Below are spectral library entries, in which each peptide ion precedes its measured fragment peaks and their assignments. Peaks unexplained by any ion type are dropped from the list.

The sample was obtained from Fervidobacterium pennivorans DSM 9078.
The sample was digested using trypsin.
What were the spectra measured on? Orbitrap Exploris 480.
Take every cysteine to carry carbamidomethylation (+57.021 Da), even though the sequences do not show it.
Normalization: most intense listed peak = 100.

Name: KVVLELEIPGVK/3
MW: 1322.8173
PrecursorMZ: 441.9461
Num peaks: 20
129.10 100 y1-H2O
130.09 4 y1-NH3
147.11 9 y1
200.63 8 y4(2+)
211.14 3 b2-NH3
228.17 8 b2
246.18 5 y2
254.15 9 internal-PGV
303.20 6 y3
327.24 5 b3
342.20 4 internal-VLE
400.25 56 y4
440.33 6 b4
513.34 11 y5
541.37 3 a5
569.37 12 b5
624.37 4 y6-H2O
682.45 6 b6
755.47 3 y7
811.49 7 b7
Confidence: almost certain, 99%

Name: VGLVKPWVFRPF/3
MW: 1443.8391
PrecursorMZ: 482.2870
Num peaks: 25
120.08 10 imm(F)
129.10 90 a2
143.12 6 internal-GL-CO
157.10 7 b2
171.11 12 internal-GL
228.17 15 internal-VK
256.14 2 internal-PW-CO
263.14 5 y2
270.18 6 b3
284.14 4 internal-PW
304.18 2 internal-FR
383.21 4 internal-PWV
419.24 2 y3
474.76 11 y7(2+)
511.30 1 internal-VKPW
530.29 2 y8-NH3(2+)
538.80 10 y8(2+)
566.31 10 y4
665.38 9 y5
673.39 8 y11(2+)
686.37 4 internal-PWVFR
851.45 9 y6
948.51 100 y7
1076.60 6 y8
1175.67 2 y9
Confidence: almost certain, 99%

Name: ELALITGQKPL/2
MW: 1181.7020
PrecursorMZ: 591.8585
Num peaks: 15
211.14 17 y2-H2O
215.14 100 a2
229.16 50 y2
243.13 68 b2
287.13 50 internal-TGQ
296.16 31 b3-H2O
314.17 77 b3
357.25 21 y3
400.22 25 internal-ITGQ
415.23 20 internal-TGQK
427.25 26 b4
542.33 15 y5
643.38 42 y6
756.46 44 y7
940.58 17 y9
Confidence: almost certain, 99%

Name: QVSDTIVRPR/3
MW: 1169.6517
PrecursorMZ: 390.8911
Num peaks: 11
175.12 19 y1
200.14 10 a2
272.17 7 y2
304.11 7 internal-SDT
371.24 51 y6(2+)
384.89 53 prec-H2O(3+)
412.19 6 b4-H2O
428.75 18 y7(2+)
472.27 100 y8(2+)
510.32 14 y4-NH3
521.80 10 y9(2+)
Confidence: almost certain, 99%

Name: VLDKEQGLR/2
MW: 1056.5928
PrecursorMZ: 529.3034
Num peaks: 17
158.09 4 y1-NH3
175.12 24 y1
185.16 62 a2
213.16 17 b2
244.13 15 internal-DK
328.19 6 b3
345.22 10 y3
365.71 19 y6(2+)
423.23 26 y7(2+)
470.77 6 y8-H2O(2+)
473.28 22 y4
479.77 33 y8(2+)
585.32 4 b5
602.33 40 y5
730.42 33 y6
845.45 100 y7
958.53 17 y8
Confidence: almost certain, 99%